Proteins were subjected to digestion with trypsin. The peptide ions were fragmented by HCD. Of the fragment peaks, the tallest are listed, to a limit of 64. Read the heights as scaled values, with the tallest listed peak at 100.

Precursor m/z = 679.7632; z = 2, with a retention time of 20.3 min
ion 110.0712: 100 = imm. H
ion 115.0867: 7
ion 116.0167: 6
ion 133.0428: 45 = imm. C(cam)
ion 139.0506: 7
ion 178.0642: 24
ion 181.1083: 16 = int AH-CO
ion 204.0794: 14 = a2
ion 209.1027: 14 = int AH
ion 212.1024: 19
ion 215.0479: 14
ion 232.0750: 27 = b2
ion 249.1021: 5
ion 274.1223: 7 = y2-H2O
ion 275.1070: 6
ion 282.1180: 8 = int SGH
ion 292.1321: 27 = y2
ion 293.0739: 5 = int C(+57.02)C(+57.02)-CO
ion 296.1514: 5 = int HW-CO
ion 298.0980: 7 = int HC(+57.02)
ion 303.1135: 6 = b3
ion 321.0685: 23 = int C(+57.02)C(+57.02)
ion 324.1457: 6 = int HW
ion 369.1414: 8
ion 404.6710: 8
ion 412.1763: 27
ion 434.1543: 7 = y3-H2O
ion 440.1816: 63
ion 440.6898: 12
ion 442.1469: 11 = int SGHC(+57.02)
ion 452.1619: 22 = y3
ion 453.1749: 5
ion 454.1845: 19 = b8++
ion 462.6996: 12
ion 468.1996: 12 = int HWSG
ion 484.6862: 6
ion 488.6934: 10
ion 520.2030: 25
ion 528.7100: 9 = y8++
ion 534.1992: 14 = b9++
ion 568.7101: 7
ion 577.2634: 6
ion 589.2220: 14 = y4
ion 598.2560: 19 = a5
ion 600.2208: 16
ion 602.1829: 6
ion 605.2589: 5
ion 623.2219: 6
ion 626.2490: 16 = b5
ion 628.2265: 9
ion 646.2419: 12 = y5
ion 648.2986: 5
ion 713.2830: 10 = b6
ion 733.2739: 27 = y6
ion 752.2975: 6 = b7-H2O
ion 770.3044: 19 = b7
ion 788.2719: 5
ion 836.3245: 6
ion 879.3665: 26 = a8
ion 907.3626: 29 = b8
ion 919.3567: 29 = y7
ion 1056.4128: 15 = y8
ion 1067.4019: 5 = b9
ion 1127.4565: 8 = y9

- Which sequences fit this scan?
  AC(+57.02)AHWSGHC(+57.02)C(+57.02)L
Match confidence: confident, 99%

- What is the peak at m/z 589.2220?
  m/z 589.2220 represents y4, namely the last 4 residues (HCCL), charge 1+.

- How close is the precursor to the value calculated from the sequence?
  With a calculated m/z of 679.7630, the error comes to +0.3 ppm.

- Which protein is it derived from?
  Uromodulin (UMOD, P07911), residues 247 to 257.